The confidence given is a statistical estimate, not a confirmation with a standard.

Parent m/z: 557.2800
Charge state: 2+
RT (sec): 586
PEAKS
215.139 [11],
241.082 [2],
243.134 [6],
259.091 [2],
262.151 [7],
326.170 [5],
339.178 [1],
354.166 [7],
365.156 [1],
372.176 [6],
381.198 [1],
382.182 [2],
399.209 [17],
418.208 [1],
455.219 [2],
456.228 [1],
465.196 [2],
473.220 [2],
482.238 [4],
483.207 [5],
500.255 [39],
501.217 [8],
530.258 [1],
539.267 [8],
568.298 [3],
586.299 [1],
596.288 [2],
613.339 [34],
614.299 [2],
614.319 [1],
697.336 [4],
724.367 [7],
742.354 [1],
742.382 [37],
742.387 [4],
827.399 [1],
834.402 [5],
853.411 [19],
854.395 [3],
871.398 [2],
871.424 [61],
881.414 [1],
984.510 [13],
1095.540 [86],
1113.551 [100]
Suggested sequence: ELEELTHSR
ID confidence: confident, 99%
Alternatives: nothing close
Modifications: none
Elemental formula: C46H76N14O18
Error: -0.7 ppm
Matched intensity: 76%
Cleavages seen: 7 of 8
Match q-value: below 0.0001
Protein match: Putative substrate-binding protein of aliphatic sulfonate ABC transporter (Amuc_0409, B2UND5)
Organism: Akkermansia muciniphila
Order taken from the database: S8-R9
Fragment annotation:
m/z 262.151: y2
m/z 399.209: y3
m/z 500.255: y4
m/z 613.339: y5
m/z 742.382: y6
m/z 871.424: y7
m/z 984.510: y8
m/z 243.134: b2
m/z 372.176: b3
m/z 501.217: b4
m/z 614.299: b5
m/z 381.198: y3-H2O
m/z 382.182: y3-NH3
m/z 724.367: y6-H2O
m/z 853.411: y7-H2O
m/z 854.395: y7-NH3
m/z 354.166: b3-H2O
m/z 483.207: b4-H2O
m/z 596.288: b5-H2O
m/z 697.336: b6-H2O
m/z 834.402: b7-H2O
m/z 215.139: a2
m/z 473.220: a4
m/z 1113.551: prec
m/z 241.082: int(EE-H2O)
m/z 259.091: int(EE)

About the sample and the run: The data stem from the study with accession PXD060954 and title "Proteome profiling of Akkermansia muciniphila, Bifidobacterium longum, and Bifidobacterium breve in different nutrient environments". Sample organism: Akkermansia muciniphila ATCC BAA-835. Cell pellets lysed in 8 M urea, reduced, FASP alkylation and trypsin digestion, C18 ZipTip desalting; nanoElute C18 (25 cm Aurora) separation on a timsTOF Pro in positive DDA-PASEF mode; spectral counting (NSAF) quantification. Sample details: strain: ATCC BAA-835; treatment: monoculture; medium: BHI base medium; material: cell pellet; time: 24 h. The protein sample was treated with trypsin for digestion. The mass spectrometer was timsTOF Pro.